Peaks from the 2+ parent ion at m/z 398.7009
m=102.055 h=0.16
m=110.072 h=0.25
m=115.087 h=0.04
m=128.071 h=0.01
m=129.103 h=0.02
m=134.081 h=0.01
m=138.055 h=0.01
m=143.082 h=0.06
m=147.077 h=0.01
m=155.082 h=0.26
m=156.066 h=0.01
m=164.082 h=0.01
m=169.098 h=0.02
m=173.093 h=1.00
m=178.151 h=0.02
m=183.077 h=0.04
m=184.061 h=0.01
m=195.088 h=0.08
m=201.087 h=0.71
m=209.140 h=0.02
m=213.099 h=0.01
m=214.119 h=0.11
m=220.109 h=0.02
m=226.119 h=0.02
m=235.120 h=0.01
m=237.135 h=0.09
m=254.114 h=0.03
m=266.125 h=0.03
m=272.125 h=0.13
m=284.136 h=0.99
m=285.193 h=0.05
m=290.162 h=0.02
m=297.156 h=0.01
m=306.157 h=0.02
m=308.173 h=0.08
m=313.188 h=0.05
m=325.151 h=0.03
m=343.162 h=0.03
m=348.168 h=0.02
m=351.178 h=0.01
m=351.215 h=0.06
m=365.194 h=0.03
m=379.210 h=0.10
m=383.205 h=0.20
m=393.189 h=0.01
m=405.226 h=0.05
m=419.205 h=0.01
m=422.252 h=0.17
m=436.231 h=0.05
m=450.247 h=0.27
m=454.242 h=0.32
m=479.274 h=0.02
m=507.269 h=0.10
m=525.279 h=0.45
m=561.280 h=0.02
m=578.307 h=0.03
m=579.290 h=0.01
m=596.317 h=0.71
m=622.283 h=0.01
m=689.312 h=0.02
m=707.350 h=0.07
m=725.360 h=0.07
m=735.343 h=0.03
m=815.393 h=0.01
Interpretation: AEAAAVHGA
Certainty: 0.99
Other candidates: n/a
PTMs: none | Formula: C33H53N11O12 | Intensity explained: 80% | Cleavages seen: 8 of 8 | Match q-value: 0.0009 | Organism: Homo sapiens | Neutral mass: 795.387 Da
Annotation: 147.08 = y2, 284.14 = y3, 383.21 = y4, 454.24 = y5, 525.28 = y6, 596.32 = y7, 725.36 = y8, 201.09 = b2, 272.13 = b3, 343.16 = b4, 707.35 = b8, 266.13 = y3-18, 365.19 = y4-18, 183.08 = b2-18, 254.11 = b3-18, 325.15 = b4-18, 173.09 = a2, 115.09 = internal-AA-28, 143.08 = internal-AA, 195.09 = internal-HG, 209.14 = internal-VH-28, 214.12 = internal-AAA, 237.14 = internal-VH, 308.17 = internal-AVH, 313.19 = internal-AAAV, 379.21 = internal-AAVH, 102.06 = immonium E, 110.07 = immonium H

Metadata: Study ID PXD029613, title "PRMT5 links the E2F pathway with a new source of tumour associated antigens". Species sampled: Homo sapiens. Sample conditions: strain: HCT116; material: colon cancer cells. No digest: the peptides were measured without adding a protease. Tandem mass spectra were obtained on Orbitrap Fusion Lumos.